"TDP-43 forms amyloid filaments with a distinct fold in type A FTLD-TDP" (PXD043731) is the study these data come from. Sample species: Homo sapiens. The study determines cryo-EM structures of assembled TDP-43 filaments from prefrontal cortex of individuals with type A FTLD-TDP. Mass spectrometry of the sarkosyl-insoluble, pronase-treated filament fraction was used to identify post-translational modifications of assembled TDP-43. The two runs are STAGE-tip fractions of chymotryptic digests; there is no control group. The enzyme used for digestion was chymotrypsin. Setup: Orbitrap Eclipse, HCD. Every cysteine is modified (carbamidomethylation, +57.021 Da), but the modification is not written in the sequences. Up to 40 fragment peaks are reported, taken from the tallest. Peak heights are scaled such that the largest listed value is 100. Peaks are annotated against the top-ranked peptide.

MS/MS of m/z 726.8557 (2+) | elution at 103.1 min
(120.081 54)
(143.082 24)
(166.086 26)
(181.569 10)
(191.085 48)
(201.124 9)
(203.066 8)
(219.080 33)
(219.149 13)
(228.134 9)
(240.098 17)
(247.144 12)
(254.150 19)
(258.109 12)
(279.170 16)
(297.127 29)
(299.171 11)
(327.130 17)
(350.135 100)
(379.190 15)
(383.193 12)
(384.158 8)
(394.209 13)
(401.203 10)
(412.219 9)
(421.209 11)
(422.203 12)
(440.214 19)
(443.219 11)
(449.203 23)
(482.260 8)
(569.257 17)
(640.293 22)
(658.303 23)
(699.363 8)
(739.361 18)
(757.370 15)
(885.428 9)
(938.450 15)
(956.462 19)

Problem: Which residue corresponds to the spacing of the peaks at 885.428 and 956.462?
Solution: The residue mass of alanine (A) is 71.037, which matches the gap of 71.034.

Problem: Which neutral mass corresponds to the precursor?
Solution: From (m/z − 1.00728) × 2 we get 1451.697 Da.

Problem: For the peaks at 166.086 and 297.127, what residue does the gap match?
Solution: Difference 131.041, in line with methionine (M) (residue mass 131.040).

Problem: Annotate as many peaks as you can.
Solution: y1 +F at 166.086, y2 +M at 297.127, y3 +S at 384.158, b2 +EQ at 258.109, b6 at 658.303, b7 +V at 757.370, b8 +Q at 885.428, b9 +A at 956.462, b2-H2O at 240.098, b3-H2O at 327.130, b4-H2O at 440.214, b5-H2O at 569.257, b6-H2O at 640.293, b7-H2O at 739.361, b9-H2O at 938.450, int(SM-CO) at 191.085, int(SI) at 201.124, int(SM) at 219.080, int(VQ) at 228.134, int(AVQ) at 299.171, int(SIEA) at 401.203, imm. F at 120.081

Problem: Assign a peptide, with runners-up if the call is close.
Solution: EQSIEAVQAISMF
Match probability: 0.99

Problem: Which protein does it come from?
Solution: Heterogeneous nuclear ribonucleoprotein M (HNRNPM, P52272), residues 252 to 264.

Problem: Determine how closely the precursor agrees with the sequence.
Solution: From the calculated m/z, 726.8556, an error of +0.1 ppm follows.

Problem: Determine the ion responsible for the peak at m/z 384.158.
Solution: m/z 384.158 is identified as y3, representing the last 3 residues (SMF), charge 1+.

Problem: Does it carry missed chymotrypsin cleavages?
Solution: The peptide contains none.